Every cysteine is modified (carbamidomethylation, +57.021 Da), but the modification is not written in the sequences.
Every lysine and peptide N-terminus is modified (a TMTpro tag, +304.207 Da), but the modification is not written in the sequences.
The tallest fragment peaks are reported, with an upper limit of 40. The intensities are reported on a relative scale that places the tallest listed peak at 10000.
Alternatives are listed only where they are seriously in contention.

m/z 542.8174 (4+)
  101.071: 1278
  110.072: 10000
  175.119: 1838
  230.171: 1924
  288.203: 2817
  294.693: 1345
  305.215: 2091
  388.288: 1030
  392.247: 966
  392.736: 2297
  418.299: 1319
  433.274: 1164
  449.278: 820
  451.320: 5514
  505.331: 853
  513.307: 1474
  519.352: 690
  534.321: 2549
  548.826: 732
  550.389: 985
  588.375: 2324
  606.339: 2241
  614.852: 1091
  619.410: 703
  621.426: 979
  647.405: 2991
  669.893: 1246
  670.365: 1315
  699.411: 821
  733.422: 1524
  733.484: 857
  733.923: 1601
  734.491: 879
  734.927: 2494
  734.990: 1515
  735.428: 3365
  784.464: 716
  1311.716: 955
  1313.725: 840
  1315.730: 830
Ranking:
- QTIHLQADQLQHK (0.99)
PTMs: only the fixed ones
Elemental formula: C83[13C]14H160N24[15N]4O27
Calculated mass: 2167.2359 Da
Mass error: +2.1 ppm
Share of listed intensity explained: 57%
Cleavages seen: 11 of 12
Protein match: BRCA2-interacting transcriptional repressor EMSY (EMSY, Q7Z589)
Location: 978-990
Neutral mass: 2167.240 Da
Residues whose order the peaks leave open: L10-Q11
What each peak is: imm. H (110.072), y1 (451.320), b3 (647.405), b2 (534.321), y2 (588.375), b4++ (392.736), b8++ (606.339), intact tag (305.215), b6++ (513.307), y2++ (294.693), b9++ (670.365), imm. Q (101.071), b1 (433.274), y3-NH3 (699.411), b5++ (449.278), b7++ (548.826), b4 (784.464), a3 (619.410)

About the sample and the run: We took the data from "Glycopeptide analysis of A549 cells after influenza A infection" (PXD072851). Sample details: organism: Homo sapiens; influenza A virus; strain: A549; material: cells; fraction: F14. The peptides result from digestion with trypsin. Fragmentation: HCD.